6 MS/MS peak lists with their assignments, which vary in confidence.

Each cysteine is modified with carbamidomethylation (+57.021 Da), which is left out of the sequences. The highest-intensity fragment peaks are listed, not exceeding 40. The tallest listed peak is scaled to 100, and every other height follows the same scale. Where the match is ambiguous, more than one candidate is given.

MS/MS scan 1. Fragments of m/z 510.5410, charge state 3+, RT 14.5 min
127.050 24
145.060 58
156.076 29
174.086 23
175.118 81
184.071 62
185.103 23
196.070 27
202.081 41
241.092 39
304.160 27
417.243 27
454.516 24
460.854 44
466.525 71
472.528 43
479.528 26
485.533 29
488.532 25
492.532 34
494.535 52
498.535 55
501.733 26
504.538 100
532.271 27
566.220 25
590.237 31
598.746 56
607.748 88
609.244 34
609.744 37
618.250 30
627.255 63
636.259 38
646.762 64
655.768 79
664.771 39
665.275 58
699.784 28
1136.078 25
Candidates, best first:
  GGSGGGGGESRDDIER plus an aluminium ion in place of three protons (+23.958 Da), site not determined (confidence 0.40)
Precursor neutral mass: 1528.601 Da
Fragment ions: 127.05 internal GS-H2O, 145.06 internal GS, 174.09 a3, 175.12 y1, 184.07 b3-H2O, 202.08 b3, 241.09 b4-H2O, 304.16 y2, 417.24 y3, 472.53 y14+++, 504.54 precursor-H2O+++, 532.27 y4, 598.75 y11-H2O++, 607.75 y11++, 627.26 y12-H2O++, 636.26 y12++, 655.77 y13-H2O++, 664.77 y13++, 665.28 y13++ iso1

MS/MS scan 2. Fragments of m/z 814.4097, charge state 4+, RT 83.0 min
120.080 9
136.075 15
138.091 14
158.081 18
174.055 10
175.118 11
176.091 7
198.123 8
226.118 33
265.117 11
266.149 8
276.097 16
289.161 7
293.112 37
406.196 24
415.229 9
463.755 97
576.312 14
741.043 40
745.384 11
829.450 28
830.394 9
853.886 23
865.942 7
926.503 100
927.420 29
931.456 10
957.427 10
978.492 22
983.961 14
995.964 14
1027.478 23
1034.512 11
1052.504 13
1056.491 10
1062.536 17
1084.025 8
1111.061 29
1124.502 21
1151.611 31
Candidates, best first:
  YELLATGTGQPPAPQSVEEIPQPPLQQSTR, carrying a sodium ion in place of a proton (+21.982 Da) at an undetermined site (confidence 0.40)
Precursor neutral mass: 3253.610 Da
Fragment ions: 136.08 Y immonium, 175.12 y1, 198.12 internal QP-CO, 226.12 internal QP, 265.12 a2, 266.15 internal PPA, 293.11 b2, 406.20 b3, 415.23 y7++, 463.76 y8++, 576.31 y10++, 829.45 y7, 865.94 y15++, 926.50 y8, 978.49 y17++, 1034.51 b10, 1062.54 y19++, 1111.06 y20++, 1151.61 y10

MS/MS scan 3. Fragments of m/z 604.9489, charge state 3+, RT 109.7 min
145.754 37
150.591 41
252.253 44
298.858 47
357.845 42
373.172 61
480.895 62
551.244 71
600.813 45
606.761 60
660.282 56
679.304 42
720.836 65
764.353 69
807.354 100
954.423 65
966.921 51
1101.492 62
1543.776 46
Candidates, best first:
  DGLSPLEFFFH[Oxidation]AM[Oxidation]GGR (confidence 0.35)
Precursor neutral mass: 1811.825 Da
Fragment ions: 373.17 b4, 551.24 y9++, 606.76 y10-H2O++, 660.28 y6, 720.84 y12++, 764.35 y13++, 807.35 y7, 954.42 y8, 1101.49 y9

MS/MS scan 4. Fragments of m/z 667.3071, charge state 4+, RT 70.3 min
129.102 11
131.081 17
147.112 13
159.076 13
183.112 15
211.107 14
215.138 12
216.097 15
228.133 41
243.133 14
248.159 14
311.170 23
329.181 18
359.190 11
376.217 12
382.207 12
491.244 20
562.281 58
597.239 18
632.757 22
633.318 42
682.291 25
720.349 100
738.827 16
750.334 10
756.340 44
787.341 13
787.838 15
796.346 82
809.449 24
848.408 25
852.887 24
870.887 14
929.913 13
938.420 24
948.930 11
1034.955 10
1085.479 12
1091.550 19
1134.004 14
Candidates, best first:
  INTAPTGDGVNDAVIDLNGASAADQTK + a calcium ion in place of two protons (+37.947 Da) (site open) (confidence 0.90)
Precursor neutral mass: 2665.199 Da
Fragment ions: 129.10 y1-H2O, 131.08 internal TG-CO, 147.11 y1, 159.08 internal TG, 211.11 b2-NH3, 216.10 internal NT, 228.13 b2, 248.16 y2, 311.17 b3-H2O, 329.18 b3, 359.19 y3-NH3, 376.22 y3, 382.21 b4-H2O, 491.24 y4, 562.28 y5, 633.32 y6, 720.35 y7, 848.41 y9, 870.89 y17++, 948.93 y19++, 1034.96 y21++, 1085.48 y22++, 1134.00 y23++

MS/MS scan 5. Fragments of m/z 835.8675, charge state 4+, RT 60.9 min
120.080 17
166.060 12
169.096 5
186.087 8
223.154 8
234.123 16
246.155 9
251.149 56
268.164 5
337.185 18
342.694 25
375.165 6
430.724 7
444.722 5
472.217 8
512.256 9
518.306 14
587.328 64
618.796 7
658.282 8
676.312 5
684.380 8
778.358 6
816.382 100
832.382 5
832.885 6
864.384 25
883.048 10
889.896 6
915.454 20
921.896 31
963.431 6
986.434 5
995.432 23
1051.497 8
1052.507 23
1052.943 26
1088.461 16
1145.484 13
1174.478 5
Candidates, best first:
  LHPAVCP[Oxidation]PYNADFDGDEM[Oxidation]NLHVPQSEEAR (confidence 0.35)
  LHPAVCPP[Oxidation]YNADFDGDEM[Oxidation]NLHVPQSEEAR (confidence 0.35)
Precursor neutral mass: 3339.441 Da
Fragment ions, taking the likeliest candidate: 120.08 F immonium, 169.10 internal PA, 186.09 internal NA, 223.15 a2, 246.16 y2, 251.15 b2, 268.16 internal PAV, 375.17 internal PYN, 444.72 b8++, 518.31 b5, 618.80 b11++, 676.31 b12++, 778.36 y13++, 816.38 y7, 832.38 y15-CH4SO++, 832.89 y15-CH4SO++ iso1, 864.38 y15++, 889.90 y16-CH4SO++, 915.45 y8, 921.90 y16++, 963.43 y17-CH4SO++, 986.43 y17-H2O++, 995.43 y17++, 1051.50 b9, 1052.51 y9, 1052.94 y18++, 1145.48 y20++

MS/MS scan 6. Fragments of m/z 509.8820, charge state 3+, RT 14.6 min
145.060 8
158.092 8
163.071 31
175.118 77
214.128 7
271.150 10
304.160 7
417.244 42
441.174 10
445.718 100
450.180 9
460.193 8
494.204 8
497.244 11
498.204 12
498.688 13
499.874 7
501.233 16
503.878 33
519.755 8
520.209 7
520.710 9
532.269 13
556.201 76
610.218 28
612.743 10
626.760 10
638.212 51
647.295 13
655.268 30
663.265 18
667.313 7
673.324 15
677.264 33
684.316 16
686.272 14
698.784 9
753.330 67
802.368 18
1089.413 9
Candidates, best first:
  GGSGGGGGESRDDIER with a sodium ion in place of a proton (+21.982 Da) (unlocalised) (confidence 0.40)
Precursor neutral mass: 1526.624 Da
Fragment ions: 145.06 internal GS, 158.09 y1-NH3, 175.12 y1, 304.16 y2, 417.24 y3, 441.17 b11++, 445.72 y7++, 498.69 b12++, 503.88 precursor-H2O+++, 532.27 y4, 556.20 b13++, 610.22 a9, 612.74 b14++, 626.76 y12-NH3++, 638.21 b9, 647.30 y5, 655.27 y13-NH3++, 677.26 b15++, 698.78 y14-NH3++

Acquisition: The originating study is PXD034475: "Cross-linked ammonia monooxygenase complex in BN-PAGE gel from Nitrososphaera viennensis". The biological source of the sample is Nitrososphaera viennensis EN76. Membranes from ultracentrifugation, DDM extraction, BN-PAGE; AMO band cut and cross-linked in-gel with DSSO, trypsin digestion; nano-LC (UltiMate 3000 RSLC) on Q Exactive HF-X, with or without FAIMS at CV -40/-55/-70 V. The peptides result from digestion with trypsin. Tandem mass spectra were obtained by HCD.